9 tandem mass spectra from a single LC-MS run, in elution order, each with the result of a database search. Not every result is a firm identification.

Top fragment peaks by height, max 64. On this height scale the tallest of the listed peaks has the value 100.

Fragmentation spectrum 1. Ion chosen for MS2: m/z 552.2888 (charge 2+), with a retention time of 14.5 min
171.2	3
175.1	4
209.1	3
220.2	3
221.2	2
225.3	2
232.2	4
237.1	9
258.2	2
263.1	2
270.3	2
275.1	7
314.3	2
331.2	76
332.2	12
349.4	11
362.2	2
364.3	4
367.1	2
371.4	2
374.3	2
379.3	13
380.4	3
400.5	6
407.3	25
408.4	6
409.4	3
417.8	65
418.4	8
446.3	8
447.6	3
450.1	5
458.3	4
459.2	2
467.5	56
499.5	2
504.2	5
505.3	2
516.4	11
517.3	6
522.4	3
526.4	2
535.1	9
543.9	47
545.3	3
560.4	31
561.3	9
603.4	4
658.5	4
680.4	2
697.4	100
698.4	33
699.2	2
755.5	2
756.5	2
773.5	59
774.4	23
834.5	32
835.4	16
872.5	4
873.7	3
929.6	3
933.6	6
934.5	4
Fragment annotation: no ion series assigned
Peptide: none found

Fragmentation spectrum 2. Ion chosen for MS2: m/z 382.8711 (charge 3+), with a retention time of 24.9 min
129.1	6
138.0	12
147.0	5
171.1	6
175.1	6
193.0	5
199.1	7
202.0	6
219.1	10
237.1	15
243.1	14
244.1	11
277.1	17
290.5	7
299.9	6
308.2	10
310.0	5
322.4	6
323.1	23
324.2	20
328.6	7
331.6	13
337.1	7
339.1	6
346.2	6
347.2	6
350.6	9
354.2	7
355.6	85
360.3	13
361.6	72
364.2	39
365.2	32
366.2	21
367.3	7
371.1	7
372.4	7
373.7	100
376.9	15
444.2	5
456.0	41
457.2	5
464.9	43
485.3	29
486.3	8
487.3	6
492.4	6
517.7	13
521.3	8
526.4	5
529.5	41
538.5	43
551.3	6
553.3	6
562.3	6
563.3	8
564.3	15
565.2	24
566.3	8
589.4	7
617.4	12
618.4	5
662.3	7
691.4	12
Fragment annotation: y(1)+ (175.1), y(6)+ (662.3), y(6)++ (331.6), y(9)++ (492.4), b(4)+ (485.3), b(6)++ (373.7), b(6)-H2O++ (364.2), precursor-H2O+++ (376.9), b(4)+ 13C (486.3)
Peptide: YAYSFLAGVR - 35%; alternatively none of these - 65%

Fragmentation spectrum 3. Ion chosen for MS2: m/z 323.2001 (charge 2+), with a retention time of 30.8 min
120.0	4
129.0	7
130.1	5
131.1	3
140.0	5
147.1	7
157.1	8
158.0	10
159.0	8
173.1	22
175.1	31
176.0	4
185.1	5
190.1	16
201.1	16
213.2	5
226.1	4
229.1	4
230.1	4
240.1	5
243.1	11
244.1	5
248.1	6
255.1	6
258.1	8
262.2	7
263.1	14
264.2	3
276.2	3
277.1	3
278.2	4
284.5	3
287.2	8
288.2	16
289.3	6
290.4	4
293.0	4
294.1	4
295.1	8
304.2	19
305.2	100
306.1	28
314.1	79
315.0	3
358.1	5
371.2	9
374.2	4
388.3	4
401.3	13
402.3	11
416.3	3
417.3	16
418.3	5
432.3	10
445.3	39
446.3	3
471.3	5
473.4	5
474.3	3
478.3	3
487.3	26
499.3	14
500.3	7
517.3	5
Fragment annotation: no ion series assigned
Peptide: no peptide assigned

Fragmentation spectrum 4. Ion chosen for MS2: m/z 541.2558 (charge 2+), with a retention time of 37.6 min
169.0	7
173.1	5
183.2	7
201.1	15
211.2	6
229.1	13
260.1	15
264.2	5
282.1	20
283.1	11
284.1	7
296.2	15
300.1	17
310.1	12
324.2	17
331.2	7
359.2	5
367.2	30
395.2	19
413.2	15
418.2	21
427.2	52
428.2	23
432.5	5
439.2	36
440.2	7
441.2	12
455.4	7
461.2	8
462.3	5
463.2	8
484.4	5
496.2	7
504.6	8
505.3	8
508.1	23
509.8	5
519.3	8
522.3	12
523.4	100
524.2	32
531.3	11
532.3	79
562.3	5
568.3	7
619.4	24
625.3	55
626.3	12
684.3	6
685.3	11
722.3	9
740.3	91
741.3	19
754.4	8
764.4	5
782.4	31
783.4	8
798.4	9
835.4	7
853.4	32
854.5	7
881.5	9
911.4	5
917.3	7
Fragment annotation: y(2)+ (310.1), y(3)+ (439.2), y(4)+ (568.3), y(5)+ (625.3), y(6)+ (740.3), y(7)+ (853.4), y(7)++ (427.2), b(2)+ (229.1), y(6)-H2O+ (722.3), y(7)-H2O+ (835.4), b(2)-H2O+ (211.2), b(3)-H2O+ (324.2), b(5)-H2O+ (496.2), b(7)-H2O+ (754.4), b(8)-H2O+ (917.3), a(2)+ (201.1), precursor-H2O++ (532.3), y(3)+ 13C (440.2), y(5)+ 13C (626.3), y(6)+ 13C (741.3), y(7)+ 13C (854.5)
Peptide: EVIDGEEYK - 99%
Source protein: Thioredoxin reductase (HNR31_002527, A0A7V9Z7Z9) | Taxon: Thermaerobacillus caldiproteolyticus

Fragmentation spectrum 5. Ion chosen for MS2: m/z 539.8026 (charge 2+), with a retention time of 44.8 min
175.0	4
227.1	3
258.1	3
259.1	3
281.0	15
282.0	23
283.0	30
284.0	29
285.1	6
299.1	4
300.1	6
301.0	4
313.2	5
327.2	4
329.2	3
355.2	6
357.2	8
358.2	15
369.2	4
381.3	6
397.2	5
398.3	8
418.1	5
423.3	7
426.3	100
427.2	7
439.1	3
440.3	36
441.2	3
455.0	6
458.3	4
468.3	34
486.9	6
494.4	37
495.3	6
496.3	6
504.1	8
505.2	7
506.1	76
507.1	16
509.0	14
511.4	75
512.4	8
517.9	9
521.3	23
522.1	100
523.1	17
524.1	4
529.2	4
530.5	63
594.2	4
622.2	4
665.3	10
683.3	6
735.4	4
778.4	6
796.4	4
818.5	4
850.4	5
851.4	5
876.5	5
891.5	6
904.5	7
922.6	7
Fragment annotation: no ion series assigned
Peptide: no reliable match

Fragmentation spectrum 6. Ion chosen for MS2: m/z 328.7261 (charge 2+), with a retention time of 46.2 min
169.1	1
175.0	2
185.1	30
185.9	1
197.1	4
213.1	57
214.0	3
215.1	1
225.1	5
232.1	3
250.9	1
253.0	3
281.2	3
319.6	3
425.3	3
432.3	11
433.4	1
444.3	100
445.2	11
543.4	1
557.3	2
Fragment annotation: no ion series assigned
Peptide: none found

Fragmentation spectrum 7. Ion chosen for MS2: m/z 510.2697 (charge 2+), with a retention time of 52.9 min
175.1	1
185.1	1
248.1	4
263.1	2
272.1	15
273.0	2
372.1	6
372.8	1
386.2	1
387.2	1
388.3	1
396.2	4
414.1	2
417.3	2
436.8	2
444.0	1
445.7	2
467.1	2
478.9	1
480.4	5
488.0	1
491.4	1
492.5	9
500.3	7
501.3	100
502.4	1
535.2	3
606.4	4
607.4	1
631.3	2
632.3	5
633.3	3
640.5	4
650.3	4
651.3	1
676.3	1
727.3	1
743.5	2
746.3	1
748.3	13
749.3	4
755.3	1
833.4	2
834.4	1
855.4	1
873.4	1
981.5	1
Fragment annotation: y(4)+ (535.2), y(5)+ (606.4), y(6)+ (743.5), y(6)++ (372.1), y(7)++ (445.7), b(5)+ (632.3), b(3)-H2O+ (396.2), precursor-H2O++ (501.3), y(5)+ 13C (607.4)
Peptide: EFHAFLQK - 98%
Source protein: Germination protease (gpr, A0A7V9Z3U1) | Taxon: Thermaerobacillus caldiproteolyticus

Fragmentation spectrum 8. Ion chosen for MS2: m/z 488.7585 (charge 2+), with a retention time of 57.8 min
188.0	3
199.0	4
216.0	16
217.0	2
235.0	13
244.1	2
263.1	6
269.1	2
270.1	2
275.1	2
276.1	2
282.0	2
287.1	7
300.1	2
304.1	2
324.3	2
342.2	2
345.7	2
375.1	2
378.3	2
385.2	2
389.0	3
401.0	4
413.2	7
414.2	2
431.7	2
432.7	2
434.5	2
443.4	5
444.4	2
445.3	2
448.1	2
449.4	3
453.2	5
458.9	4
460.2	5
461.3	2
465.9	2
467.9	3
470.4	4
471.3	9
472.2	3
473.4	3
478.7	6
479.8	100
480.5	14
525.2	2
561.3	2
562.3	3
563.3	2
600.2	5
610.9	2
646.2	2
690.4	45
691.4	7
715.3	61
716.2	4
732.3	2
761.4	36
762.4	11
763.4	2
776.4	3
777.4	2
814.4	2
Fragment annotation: y(6)+ (690.4), y(7)+ (761.4), b(2)+ (216.0), b(3)+ (287.1), b(6)+ (646.2), b(2)-NH3+ (199.0), b(3)-H2O+ (269.1), b(3)-NH3+ (270.1), a(2)+ (188.0), a(5)+ (471.3), precursor-H2O++ (479.8), y(6)+ 13C (691.4), y(7)+ 13C (762.4)
Peptide: NTAPDFALK - 70%; alternatively none of these - 30%

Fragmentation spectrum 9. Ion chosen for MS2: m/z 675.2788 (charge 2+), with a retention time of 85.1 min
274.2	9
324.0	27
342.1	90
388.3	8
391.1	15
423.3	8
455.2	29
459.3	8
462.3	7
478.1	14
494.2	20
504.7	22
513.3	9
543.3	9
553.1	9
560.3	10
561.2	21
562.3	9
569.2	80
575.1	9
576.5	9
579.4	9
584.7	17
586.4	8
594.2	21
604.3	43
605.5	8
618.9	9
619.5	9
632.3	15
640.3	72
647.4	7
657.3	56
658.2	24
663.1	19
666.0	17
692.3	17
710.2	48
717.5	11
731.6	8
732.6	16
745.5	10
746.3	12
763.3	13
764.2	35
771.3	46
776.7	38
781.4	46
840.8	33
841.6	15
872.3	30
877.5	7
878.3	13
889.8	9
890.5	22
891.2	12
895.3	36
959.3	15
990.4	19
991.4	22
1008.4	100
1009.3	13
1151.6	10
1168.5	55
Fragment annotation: no ion series assigned
Peptide: unassigned

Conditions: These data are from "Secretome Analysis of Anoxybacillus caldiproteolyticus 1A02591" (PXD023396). The sample was prepared from Thermaerobacillus caldiproteolyticus. Secreted proteases of a thermophilic deep-sea hydrothermal vent bacterium were surveyed to understand its role in organic nitrogen degradation. The strain was grown in casein medium and the culture supernatant proteome was analysed in a single run. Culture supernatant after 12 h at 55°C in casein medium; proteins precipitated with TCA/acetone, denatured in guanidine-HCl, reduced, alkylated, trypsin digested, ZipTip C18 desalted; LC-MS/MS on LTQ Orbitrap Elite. Experimental condition: strain: 1A02591; material: culture supernatant (secretome); medium: casein medium (0.3% casein, 0.2% yeast extract, artificial seawater, pH 7.5); time: 12 h growth at 55°C; extract: TCA/acetone precipitated proteins, trypsin digest; genome: JAEILW000000000. Peptides were produced with trypsin as the protease. Instrument: LTQ Orbitrap Elite (fragmentation by CID). Expect fragment mass errors of up to 0.5 m/z.